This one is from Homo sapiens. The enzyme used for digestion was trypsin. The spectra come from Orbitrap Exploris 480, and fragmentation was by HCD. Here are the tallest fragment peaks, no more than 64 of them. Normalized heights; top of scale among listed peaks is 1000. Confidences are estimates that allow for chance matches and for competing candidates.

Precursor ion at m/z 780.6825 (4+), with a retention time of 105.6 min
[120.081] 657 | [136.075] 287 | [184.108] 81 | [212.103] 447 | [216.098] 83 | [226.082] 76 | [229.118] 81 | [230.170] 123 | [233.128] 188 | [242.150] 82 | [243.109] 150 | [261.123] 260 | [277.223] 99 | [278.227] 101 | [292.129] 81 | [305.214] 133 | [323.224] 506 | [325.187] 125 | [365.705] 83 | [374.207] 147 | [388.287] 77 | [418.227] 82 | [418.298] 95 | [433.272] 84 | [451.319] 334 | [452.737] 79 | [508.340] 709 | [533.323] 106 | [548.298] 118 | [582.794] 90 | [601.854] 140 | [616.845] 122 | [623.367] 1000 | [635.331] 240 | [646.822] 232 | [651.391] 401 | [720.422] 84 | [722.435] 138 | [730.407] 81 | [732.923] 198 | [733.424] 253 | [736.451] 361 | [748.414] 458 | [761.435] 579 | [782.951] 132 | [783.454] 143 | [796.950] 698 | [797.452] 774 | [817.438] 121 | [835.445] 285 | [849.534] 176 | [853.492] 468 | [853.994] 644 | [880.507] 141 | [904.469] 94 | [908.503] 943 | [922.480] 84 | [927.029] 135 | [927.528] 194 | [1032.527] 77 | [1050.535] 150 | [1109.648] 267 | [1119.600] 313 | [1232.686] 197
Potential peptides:
- [TMTpro]-TLDREVIAVYQLFVETTDVN[Deamidated]GK[TMTpro] (highly likely, 90%)
Modifications: a TMTpro tag on the N-terminus, deamidation on N20 and a TMTpro tag on K22
Monoisotopic mass: 3118.7047 Da
Mass error: -1.2 ppm
Explained intensity: 45%
Bonds covered: 10 of 21
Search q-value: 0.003
Protein: Cadherin-13 (CDH13, P55290)
Organism: Homo sapiens
Ion assignments: Imm-F (120.081), Imm-Y (136.075), whole tag (305.214), y1 (451.319), y2 (508.340), b8(2+) (601.854), y3 (623.367), b9(2+) (651.391), y4 (722.435), b10(2+) (732.923), b10(2+) 13C (733.424), b11(2+) (796.950), b11(2+) 13C (797.452), b12(2+) (853.492), b12(2+) 13C (853.994), b13(2+) (927.029), b13(2+) 13C (927.528)